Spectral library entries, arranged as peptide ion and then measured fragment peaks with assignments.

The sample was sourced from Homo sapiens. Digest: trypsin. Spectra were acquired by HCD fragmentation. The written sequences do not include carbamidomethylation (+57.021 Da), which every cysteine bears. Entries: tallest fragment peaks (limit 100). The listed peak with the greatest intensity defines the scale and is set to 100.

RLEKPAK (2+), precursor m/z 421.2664
```
{129.102, 84} (y1-H2O)
{129.113, 4} (a1)
{130.086, 34} (y1-NH3)
{131.081, 10}
{143.118, 4}
{147.112, 54} (y1)
{154.097, 10}
{155.081, 5}
{157.061, 5}
{157.108, 5}
{158.092, 5}
{159.076, 4}
{169.097, 7}
{172.108, 3}
{175.072, 4}
{175.119, 20}
{178.200, 15}
{182.092, 12}
{183.055, 8}
{186.124, 9}
{187.108, 8}
{197.129, 6}
{203.067, 4}
{204.134, 100}
{209.103, 8}
{218.150, 11} (y2)
{224.104, 4}
{225.172, 4}
{226.119, 3}
{226.155, 3}
{234.146, 4}
{240.077, 7}
{240.134, 6}
{242.114, 16}
{244.166, 5}
{246.156, 4}
{253.166, 5} (b2-NH3)
{258.089, 4}
{259.141, 24}
{263.641, 4}
{266.162, 4}
{270.195, 4} (b2)
{272.174, 5}
{284.172, 4}
{291.677, 4}
{292.142, 5}
{297.193, 6} (y3-H2O)
{298.698, 8}
{299.689, 4}
{308.153, 3}
{312.697, 17} (b5++)
{315.204, 21} (y3)
{320.136, 17}
{321.662, 21}
{324.805, 8}
{325.867, 3}
{327.863, 6}
{334.217, 9} (y6-H2O++)
{348.182, 4}
{348.222, 5} (b6++)
{348.711, 4}
{349.191, 4}
{355.213, 4}
{357.221, 19}
{363.808, 5}
{371.244, 4} (a3)
{374.217, 15}
{378.549, 4}
{382.216, 5} (b3-NH3)
{386.183, 12}
{389.214, 4}
{399.238, 19} (b3)
{403.202, 3}
{403.697, 5}
{404.192, 18}
{412.207, 18}
{412.265, 41} (prec-H2O++)
{412.702, 14}
{413.258, 6}
{416.265, 16}
{439.847, 18}
{505.260, 43}
{510.308, 10} (b4-NH3)
{526.267, 4}
{527.336, 48} (b4)
{554.341, 6} (y5-H2O)
{582.353, 5}
{584.325, 4}
{598.374, 8}
{608.318, 5}
{625.303, 3}
{642.323, 27}
{650.405, 4}
{667.433, 36} (a6)
{673.371, 8}
{678.395, 5} (b6-NH3)
{683.383, 3}
{695.429, 36} (b6)
{710.443, 6}
{713.439, 20}
```
Confidence: highly likely

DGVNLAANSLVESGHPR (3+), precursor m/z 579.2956
```
{120.080, 53}
{129.102, 61}
{130.086, 19}
{136.075, 39}
{147.112, 27}
{149.045, 14}
{157.097, 15}
{159.076, 11}
{167.054, 25}
{169.097, 14}
{169.133, 10}
{173.055, 17} (b2)
{173.128, 11}
{175.118, 40} (y1)
{178.181, 14}
{178.202, 45}
{183.112, 15}
{185.164, 39}
{187.070, 10}
{187.144, 12}
{197.128, 11}
{199.180, 21}
{200.139, 31}
{201.123, 23}
{213.160, 22}
{214.118, 14}
{215.139, 11}
{221.085, 12}
{223.155, 30}
{225.159, 10}
{226.118, 14}
{227.174, 17}
{228.133, 38}
{231.114, 14}
{239.094, 24}
{240.134, 11}
{241.093, 12}
{244.128, 22} (a3)
{244.165, 10}
{249.161, 10}
{251.150, 43}
{257.122, 13} (internal AAN)
{258.145, 15}
{270.181, 85}
{271.180, 12}
{272.124, 28} (b3)
{272.171, 50} (y2)
{282.086, 12}
{285.010, 14}
{286.140, 20}
{288.202, 11}
{299.061, 11}
{299.172, 20} (internal NLA)
{300.061, 16}
{301.059, 21}
{355.070, 55}
{357.068, 100}
{369.198, 14}
{383.265, 11}
{412.221, 10}
{417.032, 10}
{420.995, 11}
{439.227, 15} (y8-NH3++)
{446.262, 10}
{466.254, 12} (y4)
{475.004, 27}
{480.762, 15}
{481.256, 14}
{484.227, 18}
{499.248, 11} (b5)
{539.291, 21}
{548.286, 17} (y10++)
{552.322, 11}
{553.284, 46} (y5)
{556.310, 66}
{573.265, 10}
{583.795, 16} (y11++)
{584.299, 18} (y11++ M+1)
{597.306, 22}
{613.331, 97}
{619.316, 29} (y12++)
{662.328, 23}
{682.327, 95} (y6)
{715.410, 13}
{724.378, 11}
{733.392, 11}
{776.394, 95}
{781.395, 95} (y7)
{807.362, 10}
{845.480, 14}
{889.477, 45}
{894.484, 22} (y8)
{938.516, 11}
{939.502, 13}
{946.518, 66}
{981.509, 30} (y9)
{1095.547, 18} (y10)
{1149.562, 10} (y11-NH3)
{1166.590, 23} (y11)
{1237.631, 18} (y12)
```
Confidence: almost certain

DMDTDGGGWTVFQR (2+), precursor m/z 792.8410
```
{120.080, 10} (Imm-F)
{124.723, 2}
{126.055, 4}
{129.102, 4}
{136.075, 3}
{138.054, 3}
{144.065, 5}
{147.112, 2}
{153.066, 3}
{158.092, 3} (y1-NH3)
{159.059, 2}
{159.092, 7} (Imm-W)
{167.034, 3}
{171.076, 43}
{173.055, 2} (internal DG)
{175.119, 28} (y1)
{178.187, 8}
{178.206, 3}
{183.113, 2} (internal TV-H2O)
{185.164, 2}
{186.076, 3}
{189.087, 9} (internal DT-CO)
{199.071, 11} (internal DT-H2O)
{199.180, 2}
{201.123, 3} (internal TV)
{204.087, 4}
{217.082, 20} (internal DT)
{219.080, 81} (a2)
{219.114, 2}
{229.064, 5} (b2-H2O)
{230.077, 2} (internal DGG)
{237.134, 3}
{247.075, 40} (b2)
{263.138, 2}
{273.121, 2}
{274.093, 7}
{276.134, 4} (internal FQ)
{286.151, 5} (y2-NH3)
{287.100, 2} (internal DGGG)
{288.082, 3}
{288.135, 2} (internal WT)
{290.116, 3}
{296.087, 2}
{301.119, 2}
{303.177, 21} (y2)
{314.099, 10} (internal DTD-H2O)
{327.064, 2}
{330.157, 3}
{332.108, 4} (internal DTD)
{344.091, 3} (b3-H2O)
{348.120, 2} (internal MDT)
{358.106, 2}
{358.152, 2} (internal GGGW)
{362.102, 24} (b3)
{371.117, 2}
{389.131, 2} (internal DTDG)
{416.195, 2}
{418.136, 2}
{428.141, 2}
{433.219, 9} (y3-NH3)
{445.140, 4} (b4-H2O)
{450.246, 61} (y3)
{463.150, 9} (b4)
{485.164, 4}
{503.175, 2}
{532.291, 2} (y4-NH3)
{540.252, 2}
{542.165, 2}
{543.159, 2}
{549.315, 25} (y4)
{556.215, 3}
{560.166, 4} (b5-H2O)
{574.225, 2}
{578.175, 2} (b5)
{633.339, 3} (y5-NH3)
{650.362, 50} (y5)
{655.293, 2}
{671.241, 3}
{689.255, 2}
{731.230, 3} (b8-H2O)
{749.243, 3} (b8)
{836.271, 2}
{836.441, 26} (y6)
{889.310, 2}
{893.462, 30} (y7)
{950.482, 35} (y8)
{989.496, 3} (y9-H2O)
{990.487, 4} (y9-NH3)
{1007.505, 100} (y9)
{1029.507, 5}
{1097.591, 4}
{1104.521, 4} (y10-H2O)
{1122.531, 54} (y10)
{1123.261, 2}
{1179.558, 2}
{1205.557, 4}
{1223.578, 27} (y11)
{1255.622, 2}
{1320.595, 7} (y12-H2O)
{1338.605, 24} (y12)
```
Confidence: almost certain

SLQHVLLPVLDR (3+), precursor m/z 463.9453
```
{110.072, 13} (Imm-H)
{120.081, 100}
{129.102, 16}
{136.075, 65}
{139.066, 11}
{147.113, 12}
{169.134, 14}
{173.128, 12} (a2)
{173.295, 10}
{175.119, 12} (y1)
{176.053, 10}
{188.355, 9}
{216.440, 9}
{222.125, 14}
{226.123, 19}
{233.128, 12}
{248.160, 19}
{249.161, 30}
{250.118, 21}
{300.179, 12} (y5++)
{349.183, 13}
{356.662, 9}
{357.252, 16}
{403.233, 27} (y3)
{428.249, 13}
{446.262, 38}
{451.209, 17}
{466.240, 17} (b4)
{488.284, 12}
{502.304, 13} (y4)
{565.311, 25} (b5)
{598.284, 30}
{599.352, 35} (y5)
{651.345, 57}
{668.473, 14}
{678.396, 20} (b6)
{680.354, 25}
{702.382, 12}
{764.438, 20}
{780.387, 17}
{798.397, 14}
```
Confidence: almost certain